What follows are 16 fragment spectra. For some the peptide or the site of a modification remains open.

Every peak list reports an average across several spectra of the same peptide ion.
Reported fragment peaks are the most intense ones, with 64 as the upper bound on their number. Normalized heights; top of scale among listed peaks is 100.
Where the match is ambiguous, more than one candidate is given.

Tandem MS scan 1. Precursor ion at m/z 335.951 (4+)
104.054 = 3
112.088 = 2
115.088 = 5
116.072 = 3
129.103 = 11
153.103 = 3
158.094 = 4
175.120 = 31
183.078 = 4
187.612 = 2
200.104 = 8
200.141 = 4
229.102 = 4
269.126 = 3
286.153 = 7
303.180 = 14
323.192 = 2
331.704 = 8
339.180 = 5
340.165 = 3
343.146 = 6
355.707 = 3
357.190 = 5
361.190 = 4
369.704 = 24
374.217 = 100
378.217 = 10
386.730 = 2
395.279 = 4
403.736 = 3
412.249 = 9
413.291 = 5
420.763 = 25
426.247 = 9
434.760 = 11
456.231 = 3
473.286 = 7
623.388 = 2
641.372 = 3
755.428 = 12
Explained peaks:
| m/z | ion |
|---|---|
| 175.12 | y1 |
| 303.18 | y2 |
| 374.22 | y3 |
| 187.61 | y3^2 |
| 473.29 | y4 |
| 413.29 | b4 |
| 755.43 | b7 |
| 378.22 | b7^2 |
| 434.76 | b8^2 |
| 158.09 | y1-17 |
| 286.15 | y2-17 |
| 357.19 | y3-17 |
| 395.28 | b4-18 |
| 369.70 | b7-17^2 |
| 426.25 | b8-17^2 |
| 200.10 | int AQ |
| 229.10 | int PM |
| 343.15 | int PMN |
| 456.23 | int PMNI |
| 104.05 | imm M |
| 112.09 | imm R-17 |
Plausible peptides: {"KGKVPMNIVAQR": "99%"}

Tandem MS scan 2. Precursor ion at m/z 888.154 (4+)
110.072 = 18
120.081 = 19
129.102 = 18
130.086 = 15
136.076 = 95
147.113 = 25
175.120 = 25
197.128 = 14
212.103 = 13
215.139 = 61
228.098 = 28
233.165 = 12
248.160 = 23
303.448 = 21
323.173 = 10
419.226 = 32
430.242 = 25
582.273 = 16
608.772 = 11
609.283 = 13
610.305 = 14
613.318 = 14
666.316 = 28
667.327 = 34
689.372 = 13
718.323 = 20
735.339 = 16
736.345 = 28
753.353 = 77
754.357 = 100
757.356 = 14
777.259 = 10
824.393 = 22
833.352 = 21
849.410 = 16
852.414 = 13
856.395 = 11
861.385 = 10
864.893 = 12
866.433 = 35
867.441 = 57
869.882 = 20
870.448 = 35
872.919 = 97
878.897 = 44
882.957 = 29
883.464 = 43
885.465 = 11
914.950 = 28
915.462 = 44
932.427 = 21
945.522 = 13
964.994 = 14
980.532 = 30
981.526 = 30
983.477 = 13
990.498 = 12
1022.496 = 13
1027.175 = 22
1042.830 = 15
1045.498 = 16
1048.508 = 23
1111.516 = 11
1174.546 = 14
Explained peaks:
| m/z | ion |
|---|---|
| 175.12 | y1 |
| 718.32 | y5 |
| 833.35 | y6 |
| 932.43 | y7 |
| 1045.50 | y8 |
| 1174.55 | y9 |
| 824.39 | y13^2 |
| 872.92 | y14^2 |
| 582.27 | y14^3 |
| 856.40 | y22^3 |
| 983.48 | b8 |
| 1111.52 | b9 |
| 233.17 | a2 |
| 110.07 | imm H |
| 120.08 | imm F |
| 136.08 | imm Y |
Plausible peptides: {"LFNHLENN[Deamidated]QSQSN[Deamidated]GGYPPYNVELVDENHYR": "45%", "LFNHLEN[Deamidated]NQSQSN[Deamidated]GGYPPYNVELVDENHYR": "25%", "LFN[Deamidated]HLENNQSQSN[Deamidated]GGYPPYNVELVDENHYR": "20%"}
The peaks do not settle the modification site.

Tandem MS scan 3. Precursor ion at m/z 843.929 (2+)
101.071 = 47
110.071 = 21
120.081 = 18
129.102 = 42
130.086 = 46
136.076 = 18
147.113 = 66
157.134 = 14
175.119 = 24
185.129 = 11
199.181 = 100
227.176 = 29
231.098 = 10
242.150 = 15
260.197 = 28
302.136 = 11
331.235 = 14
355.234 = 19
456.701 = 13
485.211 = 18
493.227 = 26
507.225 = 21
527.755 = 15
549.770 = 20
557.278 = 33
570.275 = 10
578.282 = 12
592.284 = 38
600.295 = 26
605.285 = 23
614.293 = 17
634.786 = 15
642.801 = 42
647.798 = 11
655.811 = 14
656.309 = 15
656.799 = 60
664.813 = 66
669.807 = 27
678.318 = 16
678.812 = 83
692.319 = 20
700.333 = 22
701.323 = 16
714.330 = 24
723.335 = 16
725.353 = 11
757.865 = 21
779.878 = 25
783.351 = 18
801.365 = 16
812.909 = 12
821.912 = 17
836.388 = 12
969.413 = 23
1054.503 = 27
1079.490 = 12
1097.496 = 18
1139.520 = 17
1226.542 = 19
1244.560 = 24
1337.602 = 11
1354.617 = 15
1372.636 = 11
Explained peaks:
| m/z | ion |
|---|---|
| 147.11 | y1 |
| 260.20 | y2 |
| 331.24 | y3 |
| 227.18 | b2 |
| 355.23 | b3 |
| 129.10 | y1-18 |
| 130.09 | y1-17 |
| 199.18 | a2 |
| 302.14 | int TEA |
| 101.07 | imm Q |
| 120.08 | imm F |
Plausible peptides: {"LIQFGWETITEALK + a potassium ion in place of a proton (+37.956 Da) (site open)": "90%"}

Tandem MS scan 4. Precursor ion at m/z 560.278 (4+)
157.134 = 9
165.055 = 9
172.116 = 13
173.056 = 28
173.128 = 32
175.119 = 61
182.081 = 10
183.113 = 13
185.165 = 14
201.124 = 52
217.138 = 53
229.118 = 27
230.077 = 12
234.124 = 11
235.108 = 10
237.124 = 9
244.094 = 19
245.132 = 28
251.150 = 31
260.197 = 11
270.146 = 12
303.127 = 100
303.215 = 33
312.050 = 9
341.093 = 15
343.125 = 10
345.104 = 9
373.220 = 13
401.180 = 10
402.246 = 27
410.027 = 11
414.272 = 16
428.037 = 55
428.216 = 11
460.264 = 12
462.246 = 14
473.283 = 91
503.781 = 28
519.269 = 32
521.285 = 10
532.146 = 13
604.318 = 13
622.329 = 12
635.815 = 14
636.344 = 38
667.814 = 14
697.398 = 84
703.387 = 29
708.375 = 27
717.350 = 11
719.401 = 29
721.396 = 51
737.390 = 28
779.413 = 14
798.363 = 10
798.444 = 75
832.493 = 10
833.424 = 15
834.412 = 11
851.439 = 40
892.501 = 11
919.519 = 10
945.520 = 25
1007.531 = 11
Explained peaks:
| m/z | ion |
|---|---|
| 175.12 | y1 |
| 402.25 | y3 |
| 473.28 | y4 |
| 636.34 | y5 |
| 737.39 | y6 |
| 851.44 | y7 |
| 521.29 | b5 |
| 622.33 | b6 |
| 721.40 | b7 |
| 833.42 | y7-18 |
| 834.41 | y7-17 |
| 604.32 | b6-18 |
| 703.39 | b7-18 |
Plausible peptides: {"LGHNVTVIS[Phospho]ESGINTYAQVR": "60%", "LGHNVTVISES[Phospho]GINTYAQVR": "25%"}
The peaks do not settle the modification site.

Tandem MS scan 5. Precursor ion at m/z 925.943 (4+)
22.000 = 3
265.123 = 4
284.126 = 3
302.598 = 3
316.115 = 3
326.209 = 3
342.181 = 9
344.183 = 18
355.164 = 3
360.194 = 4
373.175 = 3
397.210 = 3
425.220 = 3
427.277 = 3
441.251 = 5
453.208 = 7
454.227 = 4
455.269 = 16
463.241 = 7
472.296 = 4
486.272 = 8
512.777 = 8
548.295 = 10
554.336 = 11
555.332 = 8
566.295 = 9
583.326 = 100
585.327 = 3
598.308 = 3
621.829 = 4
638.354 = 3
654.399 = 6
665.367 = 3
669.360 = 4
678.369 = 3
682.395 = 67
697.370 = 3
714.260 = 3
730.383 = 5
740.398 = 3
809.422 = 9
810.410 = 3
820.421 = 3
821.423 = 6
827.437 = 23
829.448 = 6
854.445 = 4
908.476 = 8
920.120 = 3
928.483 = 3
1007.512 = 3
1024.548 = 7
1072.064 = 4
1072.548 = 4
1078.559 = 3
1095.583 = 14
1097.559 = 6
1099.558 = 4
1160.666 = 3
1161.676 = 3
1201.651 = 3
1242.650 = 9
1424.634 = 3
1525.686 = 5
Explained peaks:
| m/z | ion |
|---|---|
| 265.12 | y2 |
| 1424.63 | y13 |
| 1525.69 | y14 |
| 669.36 | b7 |
| 740.40 | b8 |
| 854.45 | b9 |
| 1024.55 | b11 |
| 1095.58 | b12 |
| 1242.65 | b13 |
| 1007.51 | b11-17 |
| 1078.56 | b12-17 |
Plausible peptides: {"LGGAQEIANAVAFLASDEAAYITGETLHVN[Deamidated]GGMYM[Oxidation]V": "75%", "LGGAQEIANAVAFLASDEAAYITGETLHVN[Deamidated]GGM[Oxidation]YMV": "15%"}
The peaks do not settle the modification site.

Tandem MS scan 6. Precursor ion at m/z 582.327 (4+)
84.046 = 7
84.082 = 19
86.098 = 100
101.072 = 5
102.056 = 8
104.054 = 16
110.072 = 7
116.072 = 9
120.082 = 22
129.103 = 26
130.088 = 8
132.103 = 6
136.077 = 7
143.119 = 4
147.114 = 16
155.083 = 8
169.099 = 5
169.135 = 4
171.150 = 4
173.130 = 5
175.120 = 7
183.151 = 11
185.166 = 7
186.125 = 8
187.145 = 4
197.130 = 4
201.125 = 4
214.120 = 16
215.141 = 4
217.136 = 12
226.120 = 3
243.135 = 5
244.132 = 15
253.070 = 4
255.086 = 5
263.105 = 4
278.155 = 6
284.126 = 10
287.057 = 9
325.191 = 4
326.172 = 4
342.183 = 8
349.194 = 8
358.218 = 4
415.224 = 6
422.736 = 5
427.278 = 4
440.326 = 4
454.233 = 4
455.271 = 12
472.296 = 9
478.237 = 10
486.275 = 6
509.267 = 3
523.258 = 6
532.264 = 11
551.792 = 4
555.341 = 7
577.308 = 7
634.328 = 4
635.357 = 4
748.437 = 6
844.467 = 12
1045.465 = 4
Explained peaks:
| m/z | ion |
|---|---|
| 147.11 | y1 |
| 634.33 | y5 |
| 844.47 | y7 |
| 422.74 | y7^2 |
| 440.33 | b4 |
| 129.10 | y1-18 |
| 130.09 | y1-17 |
| 326.17 | int PLD |
| 342.18 | int GGNL |
| 454.23 | int PLDQ |
| 84.05 | imm Q-17 |
| 84.08 | imm K-17 |
| 86.10 | imm L/I |
| 101.07 | imm Q |
| 104.05 | imm M |
Plausible peptides: {"KVLVN[Deamidated]DKGGNLMVLPLDQMLK": "60%", "KVLVNDKGGN[Deamidated]LMVLPLDQMLK": "25%"}
The peaks do not settle the modification site.

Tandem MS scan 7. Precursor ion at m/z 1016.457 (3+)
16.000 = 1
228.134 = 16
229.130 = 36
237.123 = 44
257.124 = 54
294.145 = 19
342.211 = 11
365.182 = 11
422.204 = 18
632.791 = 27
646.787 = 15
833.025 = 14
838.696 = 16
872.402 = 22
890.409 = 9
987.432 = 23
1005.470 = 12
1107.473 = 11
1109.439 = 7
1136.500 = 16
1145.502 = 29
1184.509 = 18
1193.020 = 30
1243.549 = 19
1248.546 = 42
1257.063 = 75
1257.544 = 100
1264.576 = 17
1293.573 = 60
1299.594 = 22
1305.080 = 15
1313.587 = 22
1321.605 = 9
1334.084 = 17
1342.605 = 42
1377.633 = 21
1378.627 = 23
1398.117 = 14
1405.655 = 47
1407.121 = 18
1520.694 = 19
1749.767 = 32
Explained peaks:
| m/z | ion |
|---|---|
| 237.12 | y2 |
| 294.15 | y3 |
| 365.18 | y4 |
| 422.20 | y5 |
| 872.40 | b7 |
| 987.43 | b8 |
| 1145.50 | b10 |
| 646.79 | b11^2 |
| 1405.66 | b12 |
| 1520.69 | b13 |
| 1749.77 | b15 |
| 1193.02 | b21^2 |
| 1257.06 | b22^2 |
| 1313.59 | b23^2 |
| 1377.63 | b25^2 |
| 1293.57 | y24-18^2 |
| 1184.51 | b21-17^2 |
| 1248.55 | b22-17^2 |
| 1305.08 | b23-17^2 |
| 257.12 | int GAGA |
| 1257.54 | b22^2+i |
Plausible peptides: {"LGWSQYHDTGFIN[Deamidated]NN[Deamidated]GPTHENQLGAGAF": "35%", "LGWSQYHDTGFINNN[Deamidated]GPTHEN[Deamidated]QLGAGAF": "25%", "LGWSQYHDTGFINN[Deamidated]N[Deamidated]GPTHENQLGAGAF": "20%", "LGWSQYHDTGFIN[Deamidated]NNGPTHEN[Deamidated]QLGAGAF": "5%"}
The peaks do not settle the modification site.

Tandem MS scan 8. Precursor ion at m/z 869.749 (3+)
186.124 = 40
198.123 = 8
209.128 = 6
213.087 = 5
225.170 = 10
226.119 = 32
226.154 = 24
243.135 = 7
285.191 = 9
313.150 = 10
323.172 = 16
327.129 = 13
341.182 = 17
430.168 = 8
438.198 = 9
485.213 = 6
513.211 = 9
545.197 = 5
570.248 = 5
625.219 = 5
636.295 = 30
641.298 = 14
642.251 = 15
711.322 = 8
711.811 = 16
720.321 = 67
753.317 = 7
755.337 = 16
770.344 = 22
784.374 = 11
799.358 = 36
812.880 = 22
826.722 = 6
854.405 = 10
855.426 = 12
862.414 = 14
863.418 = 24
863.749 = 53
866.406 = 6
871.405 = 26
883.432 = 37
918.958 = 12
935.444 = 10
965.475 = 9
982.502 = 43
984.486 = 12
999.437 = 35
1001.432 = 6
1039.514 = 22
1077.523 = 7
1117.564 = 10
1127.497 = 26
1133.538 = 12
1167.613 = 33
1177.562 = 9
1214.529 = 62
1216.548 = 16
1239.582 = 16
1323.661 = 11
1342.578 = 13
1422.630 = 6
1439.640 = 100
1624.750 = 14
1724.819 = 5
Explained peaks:
| m/z | ion |
|---|---|
| 636.30 | y5 |
| 799.36 | y6 |
| 999.44 | y8 |
| 1127.50 | y9 |
| 1214.53 | y10 |
| 1342.58 | y11 |
| 1439.64 | y12 |
| 720.32 | y12^2 |
| 784.37 | y13^2 |
| 1624.75 | y14 |
| 812.88 | y14^2 |
| 862.41 | y15^2 |
| 918.96 | y16^2 |
| 226.15 | b2 |
| 341.18 | b3 |
| 711.32 | y12-18^2 |
| 711.81 | y12-17^2 |
| 209.13 | b2-17 |
| 323.17 | b3-18 |
| 438.20 | b4-18 |
| 753.32 | b6-18 |
| 866.41 | b7-18 |
| 965.48 | b8-18 |
| 863.75 | parent-18^3 |
| 186.12 | int GK |
| 198.12 | int PQ-28 |
| 213.09 | int PD |
| 226.12 | int PQ |
| 243.14 | int EI |
| 285.19 | int VGK |
| 313.15 | int PQS |
| 570.25 | int PQSQE |
Plausible peptides: {"KPDN[Deamidated]WEIVGKPQSQEAYGC[Carbamidomethyl]MLR": "99%"}

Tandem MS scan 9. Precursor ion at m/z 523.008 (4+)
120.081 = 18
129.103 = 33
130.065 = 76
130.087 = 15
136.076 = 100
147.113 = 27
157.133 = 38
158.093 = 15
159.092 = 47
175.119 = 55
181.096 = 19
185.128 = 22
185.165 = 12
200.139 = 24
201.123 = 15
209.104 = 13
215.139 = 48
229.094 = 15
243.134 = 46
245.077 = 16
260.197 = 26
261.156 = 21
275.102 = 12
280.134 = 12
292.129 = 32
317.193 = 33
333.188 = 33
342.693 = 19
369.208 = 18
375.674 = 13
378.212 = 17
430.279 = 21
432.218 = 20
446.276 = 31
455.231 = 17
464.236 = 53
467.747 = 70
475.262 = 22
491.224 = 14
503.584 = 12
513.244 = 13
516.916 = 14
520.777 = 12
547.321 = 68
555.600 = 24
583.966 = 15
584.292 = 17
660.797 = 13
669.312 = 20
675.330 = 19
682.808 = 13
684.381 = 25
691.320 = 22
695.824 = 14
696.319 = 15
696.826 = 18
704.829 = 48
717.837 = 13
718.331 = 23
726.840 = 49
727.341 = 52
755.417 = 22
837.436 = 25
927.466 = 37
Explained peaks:
| m/z | ion |
|---|---|
| 175.12 | y1 |
| 333.19 | y3 |
| 446.28 | y4 |
| 547.32 | y5 |
| 684.38 | y6 |
| 342.69 | y6^2 |
| 755.42 | y7 |
| 378.21 | y7^2 |
| 927.47 | y9 |
| 464.24 | y9^2 |
| 520.78 | y10^2 |
| 243.13 | b2 |
| 158.09 | y1-17 |
| 369.21 | y7-18^2 |
| 455.23 | y9-18^2 |
| 215.14 | a2 |
| 136.08 | imm Y |
| 159.09 | imm W |
Plausible peptides: {"LEYQWTNNIGDAHTIGTR": "99%"}

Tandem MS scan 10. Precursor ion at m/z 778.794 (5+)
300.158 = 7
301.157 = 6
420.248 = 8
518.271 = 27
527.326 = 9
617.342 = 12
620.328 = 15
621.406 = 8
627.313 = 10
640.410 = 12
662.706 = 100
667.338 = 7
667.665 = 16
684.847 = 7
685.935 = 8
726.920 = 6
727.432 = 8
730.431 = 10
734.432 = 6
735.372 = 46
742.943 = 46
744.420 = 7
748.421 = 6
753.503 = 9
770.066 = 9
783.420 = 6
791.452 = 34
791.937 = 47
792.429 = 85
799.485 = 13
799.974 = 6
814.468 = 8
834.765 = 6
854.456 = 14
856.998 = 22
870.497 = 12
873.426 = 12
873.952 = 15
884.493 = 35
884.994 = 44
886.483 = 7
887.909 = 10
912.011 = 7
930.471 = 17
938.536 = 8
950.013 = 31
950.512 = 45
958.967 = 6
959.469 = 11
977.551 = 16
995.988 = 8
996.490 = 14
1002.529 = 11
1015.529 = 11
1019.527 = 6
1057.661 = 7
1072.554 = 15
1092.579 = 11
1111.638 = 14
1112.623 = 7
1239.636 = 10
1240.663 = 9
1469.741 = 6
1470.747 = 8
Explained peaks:
| m/z | ion |
|---|---|
| 420.25 | y4 |
| 792.43 | y7 |
| 977.55 | y9 |
| 1092.58 | y10 |
| 1239.64 | y11 |
| 620.33 | y11^2 |
| 684.85 | y12^2 |
| 1469.74 | y13 |
| 735.37 | y13^2 |
| 996.49 | y17^2 |
| 527.33 | b5 |
| 640.41 | b6 |
| 753.50 | b7 |
| 726.92 | b13^2 |
| 791.45 | b14^2 |
| 884.49 | b15^2 |
| 950.01 | b16^2 |
| 1015.53 | b17^2 |
| 770.07 | b19^3 |
| 300.16 | int GIE |
| 301.16 | int DGK |
| 727.43 | b13^2+i |
| 884.99 | b15^2+i |
| 950.51 | b16^2+i |
| 1470.75 | y13+i |
Plausible peptides: {"KGIEVLLLSDRIDEWMMN[Deamidated]YLTEFDGKPFQSVSK": "99%"}

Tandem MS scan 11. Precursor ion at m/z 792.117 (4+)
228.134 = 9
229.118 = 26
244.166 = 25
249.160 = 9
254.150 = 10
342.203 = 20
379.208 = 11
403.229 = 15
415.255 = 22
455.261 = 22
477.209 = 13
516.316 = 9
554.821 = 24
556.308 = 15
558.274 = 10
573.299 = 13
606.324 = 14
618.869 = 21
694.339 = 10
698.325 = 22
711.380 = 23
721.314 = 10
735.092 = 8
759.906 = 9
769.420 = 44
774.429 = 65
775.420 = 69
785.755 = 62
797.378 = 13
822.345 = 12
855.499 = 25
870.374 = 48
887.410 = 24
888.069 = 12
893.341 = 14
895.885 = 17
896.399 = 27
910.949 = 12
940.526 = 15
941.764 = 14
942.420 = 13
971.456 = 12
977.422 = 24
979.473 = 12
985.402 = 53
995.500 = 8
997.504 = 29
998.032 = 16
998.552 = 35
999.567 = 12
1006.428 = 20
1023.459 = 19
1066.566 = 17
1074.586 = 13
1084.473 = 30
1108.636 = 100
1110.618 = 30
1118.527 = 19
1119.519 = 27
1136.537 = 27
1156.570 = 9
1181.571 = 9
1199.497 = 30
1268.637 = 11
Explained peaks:
| m/z | ion |
|---|---|
| 698.33 | y5 |
| 870.37 | y7 |
| 985.40 | y8 |
| 1084.47 | y9 |
| 1199.50 | y10 |
| 735.09 | y25^4 |
| 229.12 | b2 |
| 342.20 | b3 |
| 1074.59 | b10 |
| 606.32 | b11^2 |
Plausible peptides: {"LDLYGKVDGLHYFSDN[Deamidated]KDVDGDQTYMR": "90%"}

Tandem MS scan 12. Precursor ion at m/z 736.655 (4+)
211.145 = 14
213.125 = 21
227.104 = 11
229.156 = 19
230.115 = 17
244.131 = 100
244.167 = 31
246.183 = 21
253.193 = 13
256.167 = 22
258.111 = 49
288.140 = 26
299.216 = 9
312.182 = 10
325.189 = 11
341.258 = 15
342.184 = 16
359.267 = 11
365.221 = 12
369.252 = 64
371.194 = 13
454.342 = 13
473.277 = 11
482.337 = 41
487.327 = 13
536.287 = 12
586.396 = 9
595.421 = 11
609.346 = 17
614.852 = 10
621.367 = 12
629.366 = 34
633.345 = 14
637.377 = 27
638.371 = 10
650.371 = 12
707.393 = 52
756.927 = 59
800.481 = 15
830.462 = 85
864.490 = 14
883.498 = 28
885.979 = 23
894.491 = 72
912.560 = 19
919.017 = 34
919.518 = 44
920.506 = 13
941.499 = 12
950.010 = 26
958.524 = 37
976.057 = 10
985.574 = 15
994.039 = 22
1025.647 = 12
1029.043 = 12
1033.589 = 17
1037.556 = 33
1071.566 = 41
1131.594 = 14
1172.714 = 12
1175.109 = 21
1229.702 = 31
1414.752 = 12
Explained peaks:
| m/z | ion |
|---|---|
| 246.18 | y2 |
| 359.27 | y3 |
| 487.33 | y5 |
| 244.17 | y5^2 |
| 586.40 | y6 |
| 614.85 | y11^2 |
| 650.37 | y12^2 |
| 707.39 | y13^2 |
| 756.93 | y14^2 |
| 830.46 | y15^2 |
| 894.49 | y16^2 |
| 958.52 | y17^2 |
| 994.04 | y18^2 |
| 1037.56 | y19^2 |
| 1131.59 | y21^2 |
| 1175.11 | y22^2 |
| 920.51 | y26^3 |
| 369.25 | b4 |
| 482.34 | b5 |
| 595.42 | b6 |
| 229.16 | y2-17 |
| 341.26 | y3-18 |
| 885.98 | y16-17^2 |
| 950.01 | y17-17^2 |
| 1029.04 | y19-17^2 |
| 1414.75 | b14-17 |
| 454.34 | a5 |
| 256.17 | int ALA |
Plausible peptides: {"LALAILSGMSAQQFVNAVEREEVGALVK": "99%"}

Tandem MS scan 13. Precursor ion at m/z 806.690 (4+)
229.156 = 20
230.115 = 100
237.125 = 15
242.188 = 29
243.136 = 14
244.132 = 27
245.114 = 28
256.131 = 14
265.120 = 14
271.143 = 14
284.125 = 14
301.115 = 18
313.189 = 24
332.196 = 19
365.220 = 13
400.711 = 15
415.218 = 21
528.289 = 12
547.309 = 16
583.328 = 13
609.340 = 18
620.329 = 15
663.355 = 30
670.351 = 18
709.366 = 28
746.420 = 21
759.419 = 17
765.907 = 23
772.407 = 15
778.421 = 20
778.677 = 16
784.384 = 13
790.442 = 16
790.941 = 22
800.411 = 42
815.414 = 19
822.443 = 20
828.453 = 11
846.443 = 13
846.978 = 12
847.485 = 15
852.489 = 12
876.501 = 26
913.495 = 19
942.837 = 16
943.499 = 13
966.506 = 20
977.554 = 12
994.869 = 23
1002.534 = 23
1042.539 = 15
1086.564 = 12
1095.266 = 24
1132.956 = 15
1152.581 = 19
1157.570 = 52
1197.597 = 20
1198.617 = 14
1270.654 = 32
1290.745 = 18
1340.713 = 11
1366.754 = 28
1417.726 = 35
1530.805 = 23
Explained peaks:
| m/z | ion |
|---|---|
| 332.20 | y4 |
| 663.36 | y7 |
| 800.41 | y8 |
| 400.71 | y8^2 |
| 913.50 | y9 |
| 1042.54 | y10 |
| 1157.57 | y11 |
| 1270.65 | y12 |
| 1417.73 | y13 |
| 709.37 | y13^2 |
| 1530.81 | y14 |
| 765.91 | y14^2 |
| 822.44 | y15^2 |
| 1086.56 | y20^2 |
| 942.84 | y26^3 |
| 994.87 | y28^3 |
| 778.42 | y29^4 |
| 242.19 | b2 |
| 790.94 | b15^2 |
| 847.49 | b16^2 |
| 977.55 | b18^2 |
| 778.68 | y29^4+i |
Plausible peptides: {"LKGVLNDLAKQEGN[Deamidated]VILFIDELHTMVGAGK": "65%", "LKGVLN[Deamidated]DLAKQEGNVILFIDELHTMVGAGK": "25%"}
The peaks do not settle the modification site.

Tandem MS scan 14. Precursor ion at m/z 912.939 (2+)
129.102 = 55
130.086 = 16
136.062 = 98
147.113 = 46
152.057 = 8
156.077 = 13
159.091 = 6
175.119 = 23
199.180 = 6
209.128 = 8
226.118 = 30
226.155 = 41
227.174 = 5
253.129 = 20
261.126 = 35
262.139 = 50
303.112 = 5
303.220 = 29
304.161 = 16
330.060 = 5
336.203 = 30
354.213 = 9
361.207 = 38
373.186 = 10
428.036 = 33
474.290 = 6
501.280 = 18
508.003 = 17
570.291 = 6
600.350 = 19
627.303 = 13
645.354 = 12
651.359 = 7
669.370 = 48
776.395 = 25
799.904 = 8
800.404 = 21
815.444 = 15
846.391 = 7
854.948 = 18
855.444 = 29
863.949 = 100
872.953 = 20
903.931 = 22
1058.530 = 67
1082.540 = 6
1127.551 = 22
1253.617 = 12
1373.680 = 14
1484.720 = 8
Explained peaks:
| m/z | ion |
|---|---|
| 147.11 | y1 |
| 262.14 | y2 |
| 361.21 | y3 |
| 474.29 | y4 |
| 645.35 | y6 |
| 776.40 | y7 |
| 1058.53 | y10 |
| 226.16 | b2 |
| 354.21 | b3 |
| 501.28 | b4 |
| 600.35 | b5 |
| 129.10 | y1-18 |
| 130.09 | y1-17 |
| 1127.55 | y11-98 |
| 1373.68 | y13-98 |
| 799.90 | y15-98^2 |
| 209.13 | b2-17 |
| 336.20 | b3-18 |
| 669.37 | b6-98 |
| 846.39 | b7-18 |
| 1082.54 | b10-98 |
| 570.29 | b11-98^2 |
| 1253.62 | b12-98 |
| 627.30 | b12-98^2 |
| 863.95 | parent-98^2 |
| 903.93 | parent-18^2 |
| 226.12 | int PQ |
| 303.11 | int MGN |
| 373.19 | int PQF |
Plausible peptides: {"KPQFVS[Phospho]PGQMGNIVDK": "98%"}

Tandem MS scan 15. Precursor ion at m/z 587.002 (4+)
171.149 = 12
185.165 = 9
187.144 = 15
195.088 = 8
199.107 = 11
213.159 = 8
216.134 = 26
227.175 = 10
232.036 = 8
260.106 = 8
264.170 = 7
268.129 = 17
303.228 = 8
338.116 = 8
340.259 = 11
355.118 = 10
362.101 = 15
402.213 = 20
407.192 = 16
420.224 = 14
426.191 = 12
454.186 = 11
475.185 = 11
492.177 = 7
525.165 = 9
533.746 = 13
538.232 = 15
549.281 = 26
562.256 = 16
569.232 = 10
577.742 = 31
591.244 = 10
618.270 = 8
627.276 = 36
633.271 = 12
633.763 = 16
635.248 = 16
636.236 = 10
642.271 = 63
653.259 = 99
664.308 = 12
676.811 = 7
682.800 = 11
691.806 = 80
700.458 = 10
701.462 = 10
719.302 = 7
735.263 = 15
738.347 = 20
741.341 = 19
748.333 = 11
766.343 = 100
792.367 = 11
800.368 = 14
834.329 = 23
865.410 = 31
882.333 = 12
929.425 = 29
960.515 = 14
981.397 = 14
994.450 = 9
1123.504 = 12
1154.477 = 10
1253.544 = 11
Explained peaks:
| m/z | ion |
|---|---|
| 420.22 | y3 |
| 407.19 | b3 |
| 538.23 | b4 |
| 653.26 | b5 |
| 766.34 | b6 |
| 865.41 | b7 |
| 216.13 | y2-18 |
| 402.21 | y3-18 |
| 549.28 | y4-18 |
| 664.31 | y5-18 |
| 792.37 | y6-18 |
| 929.43 | y7-18 |
| 635.25 | b5-18 |
| 636.24 | b5-17 |
| 748.33 | b6-18 |
| 264.17 | a2 |
| 738.35 | a6 |
| 362.10 | int DMD |
| 475.19 | int DMDL |
| 525.17 | int YDMD |
Plausible peptides: {"KYDMDLVVC[Carbamidomethyl]GH[Phospho]HQDFWSK": "90%"}

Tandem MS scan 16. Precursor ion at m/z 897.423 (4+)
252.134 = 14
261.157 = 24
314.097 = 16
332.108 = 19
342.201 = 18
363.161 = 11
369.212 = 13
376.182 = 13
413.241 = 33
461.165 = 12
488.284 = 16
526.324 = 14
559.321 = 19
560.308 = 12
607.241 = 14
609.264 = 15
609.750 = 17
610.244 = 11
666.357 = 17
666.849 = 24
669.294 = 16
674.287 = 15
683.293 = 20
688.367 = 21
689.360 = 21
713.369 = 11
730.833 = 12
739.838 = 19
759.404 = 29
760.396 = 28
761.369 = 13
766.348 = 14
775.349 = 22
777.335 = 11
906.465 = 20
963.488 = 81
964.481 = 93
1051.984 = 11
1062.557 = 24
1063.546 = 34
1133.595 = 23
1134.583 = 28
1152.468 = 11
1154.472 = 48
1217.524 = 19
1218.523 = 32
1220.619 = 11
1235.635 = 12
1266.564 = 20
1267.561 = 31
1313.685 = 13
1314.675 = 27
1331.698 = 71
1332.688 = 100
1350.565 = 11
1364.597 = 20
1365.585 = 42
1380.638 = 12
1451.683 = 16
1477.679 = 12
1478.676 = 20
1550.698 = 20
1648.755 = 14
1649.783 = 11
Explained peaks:
| m/z | ion |
|---|---|
| 261.16 | y2 |
| 376.18 | y3 |
| 560.31 | y5 |
| 689.36 | y6 |
| 760.40 | y7 |
| 964.48 | y9 |
| 1063.55 | y10 |
| 1134.58 | y11 |
| 1235.64 | y12 |
| 1332.69 | y13 |
| 666.85 | y13^2 |
| 713.37 | b6 |
| 1218.52 | b10 |
| 609.75 | b10^2 |
| 1365.59 | b11 |
| 683.29 | b11^2 |
| 1478.68 | b12 |
| 739.84 | b12^2 |
| 775.35 | b13^2 |
| 1648.76 | b14 |
| 1314.68 | y13-18 |
| 674.29 | b11-18^2 |
| 730.83 | b12-18^2 |
| 766.35 | b13-18^2 |
| 314.10 | int DES-18 |
| 332.11 | int DES |
| 369.21 | int PTAV |
| 610.24 | b10^2+i |
| 1649.78 | b14+i |
Plausible peptides: {"KPVN[Deamidated]SWTC[Carbamidomethyl]EDFLAVDESFQPTAVGFAEALN[Deamidated]NK": "85%", "KPVN[Deamidated]SWTC[Carbamidomethyl]EDFLAVDESFQPTAVGFAEALNN[Deamidated]K": "10%"}
The peaks do not settle the modification site.

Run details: Source organism: Escherichia coli. The experiment used HCD for fragmentation.